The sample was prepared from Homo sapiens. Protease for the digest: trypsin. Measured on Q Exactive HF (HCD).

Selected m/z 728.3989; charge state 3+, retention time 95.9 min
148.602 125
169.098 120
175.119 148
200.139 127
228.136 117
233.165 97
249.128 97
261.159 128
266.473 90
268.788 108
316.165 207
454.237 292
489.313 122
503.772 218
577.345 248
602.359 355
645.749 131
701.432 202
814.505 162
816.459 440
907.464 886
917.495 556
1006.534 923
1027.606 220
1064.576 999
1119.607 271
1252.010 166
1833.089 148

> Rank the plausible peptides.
{"NILHVSENVIFTDVNSILR": "high"}

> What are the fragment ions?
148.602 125 ?
169.098 120 ?
175.119 148 y_1
200.139 127 a_2
228.136 117 b_2
233.165 97 IF-28 internal
249.128 97 ?
261.159 128 IF internal
266.473 90 ?
268.788 108 ?
316.165 207 ?
454.237 292 b_8^2+
489.313 122 ?
503.772 218 b_9^2+
577.345 248 b_5
602.359 355 y_5
645.749 131 ?
701.432 202 y_6
814.505 162 ?
816.459 440 y_7
907.464 886 b_8
917.495 556 y_8
1006.534 923 b_9
1027.606 220 ?
1064.576 999 y_9
1119.607 271 b_10
1252.010 166 ?
1833.089 148 ?